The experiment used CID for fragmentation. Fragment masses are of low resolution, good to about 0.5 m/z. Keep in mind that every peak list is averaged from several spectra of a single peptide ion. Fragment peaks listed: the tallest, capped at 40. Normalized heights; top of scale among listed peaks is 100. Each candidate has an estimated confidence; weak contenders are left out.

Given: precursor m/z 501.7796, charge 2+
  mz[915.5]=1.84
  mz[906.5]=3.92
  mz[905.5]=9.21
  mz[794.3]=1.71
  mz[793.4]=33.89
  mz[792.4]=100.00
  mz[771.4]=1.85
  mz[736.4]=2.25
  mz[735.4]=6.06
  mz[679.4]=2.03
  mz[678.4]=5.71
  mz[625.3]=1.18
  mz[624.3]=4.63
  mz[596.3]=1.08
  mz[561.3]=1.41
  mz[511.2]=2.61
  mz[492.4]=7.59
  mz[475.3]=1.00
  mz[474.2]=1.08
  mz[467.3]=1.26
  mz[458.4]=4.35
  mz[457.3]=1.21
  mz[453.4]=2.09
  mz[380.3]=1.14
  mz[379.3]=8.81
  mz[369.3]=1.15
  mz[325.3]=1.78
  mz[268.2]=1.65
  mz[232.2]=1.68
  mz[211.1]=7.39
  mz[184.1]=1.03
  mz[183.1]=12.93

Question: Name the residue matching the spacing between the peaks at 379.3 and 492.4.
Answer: The match is leucine or isoleucine (L/I): gap 113.1, residue mass 113.1.

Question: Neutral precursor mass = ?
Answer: Result 1001.545 Da; calc: (m/z − 1.00728) × 2.

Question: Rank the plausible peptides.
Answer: PIGGWLFGR
Chance of being right: 99%
Other candidates: nothing close

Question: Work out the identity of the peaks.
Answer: 183.1 a2, 211.1 b2, 268.2 b3, 379.3 y3, 380.3 y3+i, 453.4 y8^2, 492.4 y4, 511.2 b5, 624.3 b6, 625.3 b6+i, 678.4 y5, 679.4 y5+i, 735.4 y6, 736.4 y6+i, 771.4 b7, 792.4 y7, 793.4 y7+i, 905.5 y8, 906.5 y8+i